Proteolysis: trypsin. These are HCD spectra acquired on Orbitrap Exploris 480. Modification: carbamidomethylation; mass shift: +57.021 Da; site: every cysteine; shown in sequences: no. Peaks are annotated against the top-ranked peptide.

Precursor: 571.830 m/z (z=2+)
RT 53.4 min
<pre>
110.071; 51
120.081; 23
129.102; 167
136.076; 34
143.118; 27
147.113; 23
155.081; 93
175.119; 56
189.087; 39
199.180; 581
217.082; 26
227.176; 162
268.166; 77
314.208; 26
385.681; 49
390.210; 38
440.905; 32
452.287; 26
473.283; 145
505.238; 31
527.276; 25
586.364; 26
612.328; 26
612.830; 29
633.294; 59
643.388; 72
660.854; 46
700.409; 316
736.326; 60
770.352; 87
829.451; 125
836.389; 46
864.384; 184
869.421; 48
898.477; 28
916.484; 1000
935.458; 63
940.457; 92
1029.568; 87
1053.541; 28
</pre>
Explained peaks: y1 175.119, y5 473.283, y6 586.364, y7 643.388, y8 700.409, y9 829.451, y10 916.484, y11 1029.568, b2 227.176, b3 314.208, y10-18 898.477, a2 199.180, internal-SE-28 189.087, internal-SE 217.082
Putative peptide: IISEGGIGAGLR [0.99]
Modified residues: none; Chemical formula: C49H87N15O16; Theoretical neutral mass: 1141.6455 Da; Intensity explained: 65%; Source protein: Alanine--tRNA ligase (alaS, A0A857DI90); Protein's organism: Dehalobacter restrictus; Measured neutral mass: 1141.645 Da; Order not fixed by the main ion series: G8-L11
Further peaks fit a co-eluting peptide: RTYEEGAGVPGLIAVHQDASGR/4 at m/z 571.54, with y4 390.210, y5 505.238, y6 633.294, b6 736.326, y7 770.352, b8 864.384, y8 869.421, y9 940.457, y10 1053.541